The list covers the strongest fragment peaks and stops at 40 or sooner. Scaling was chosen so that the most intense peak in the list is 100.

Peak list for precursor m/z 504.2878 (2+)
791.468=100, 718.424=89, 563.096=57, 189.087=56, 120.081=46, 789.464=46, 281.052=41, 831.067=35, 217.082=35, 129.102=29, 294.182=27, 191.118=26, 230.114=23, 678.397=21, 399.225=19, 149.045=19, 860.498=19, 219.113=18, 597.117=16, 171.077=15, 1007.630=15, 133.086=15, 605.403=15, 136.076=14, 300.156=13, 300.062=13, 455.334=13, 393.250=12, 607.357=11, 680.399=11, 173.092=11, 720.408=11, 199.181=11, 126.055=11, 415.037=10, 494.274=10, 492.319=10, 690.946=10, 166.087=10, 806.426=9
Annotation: 718.424 y6, 789.464 y7 +A, 860.498 y8 +A, 219.113 b2 +FA, 191.118 a2, 120.081 Imm-F, 136.076 Imm-Y
Match: FAAPLRGIY (confidence 0.90)
Modifications: none
Molecular formula: C49H74N12O11
Error: +1.0 ppm
Matched intensity: 27%
Source protein: Complement C1q tumor necrosis factor-related protein 6 (C1QTNF6, Q9BXI9)
Order taken from the database: P4-Y9

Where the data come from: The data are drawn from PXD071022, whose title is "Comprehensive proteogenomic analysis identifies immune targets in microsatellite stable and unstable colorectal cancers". The sample was prepared from Homo sapiens. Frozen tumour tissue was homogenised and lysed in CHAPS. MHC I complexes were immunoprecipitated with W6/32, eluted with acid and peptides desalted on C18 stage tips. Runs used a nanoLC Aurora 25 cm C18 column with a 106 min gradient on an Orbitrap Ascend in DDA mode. Conditions of this sample: material: primary tumor tissue (colon); clinical group: colorectal signet ring cell carcinoma; extract: HLA class I peptides (W6/32 immunoprecipitation). Protease treatment was omitted before the peptides were measured. What were the spectra measured on? Orbitrap Ascend.